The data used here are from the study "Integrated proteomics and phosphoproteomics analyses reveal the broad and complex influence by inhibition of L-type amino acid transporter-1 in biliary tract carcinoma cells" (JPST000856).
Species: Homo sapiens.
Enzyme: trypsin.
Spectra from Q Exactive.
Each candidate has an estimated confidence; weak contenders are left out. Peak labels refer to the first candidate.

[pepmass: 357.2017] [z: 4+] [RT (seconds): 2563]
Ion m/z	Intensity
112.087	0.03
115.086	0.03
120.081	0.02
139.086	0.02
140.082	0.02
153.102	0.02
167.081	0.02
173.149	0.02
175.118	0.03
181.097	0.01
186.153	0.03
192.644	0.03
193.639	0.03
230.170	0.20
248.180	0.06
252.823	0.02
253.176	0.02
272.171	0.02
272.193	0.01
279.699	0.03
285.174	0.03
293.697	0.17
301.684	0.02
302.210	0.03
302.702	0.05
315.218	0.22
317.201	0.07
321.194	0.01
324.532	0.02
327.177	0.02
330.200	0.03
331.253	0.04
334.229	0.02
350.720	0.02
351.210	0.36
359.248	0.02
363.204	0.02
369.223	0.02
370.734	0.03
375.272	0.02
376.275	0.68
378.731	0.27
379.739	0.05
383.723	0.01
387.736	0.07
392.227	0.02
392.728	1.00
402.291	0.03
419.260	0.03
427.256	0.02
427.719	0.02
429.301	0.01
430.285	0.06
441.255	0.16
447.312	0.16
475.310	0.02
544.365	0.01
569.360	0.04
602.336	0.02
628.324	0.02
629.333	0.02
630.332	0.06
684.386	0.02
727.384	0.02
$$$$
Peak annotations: 376.275 is y1, 447.312 is y2, 544.365 is y3, 317.201 is b1, 430.285 is b2, 293.697 is b3++, 351.210 is b4++, 359.248 is y1-NH3, 429.301 is y2-H2O, 569.360 is b3-NH3, 684.386 is b4-NH3, 392.728 is b5-H3PO4++, 441.255 is b6-H3PO4++, 402.291 is a2, 112.087 is imm(R-NH3), 230.170 is intact tag
Leading candidate: (tmt)-SIRDT(ph)PAK(tmt), near certain, 99%
Calculated mass: 1424.7794 Da | Error: -1.2 ppm | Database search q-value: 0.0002 | From protein: Nucleophosmin (NPM1, P06748) | Order taken from the database: none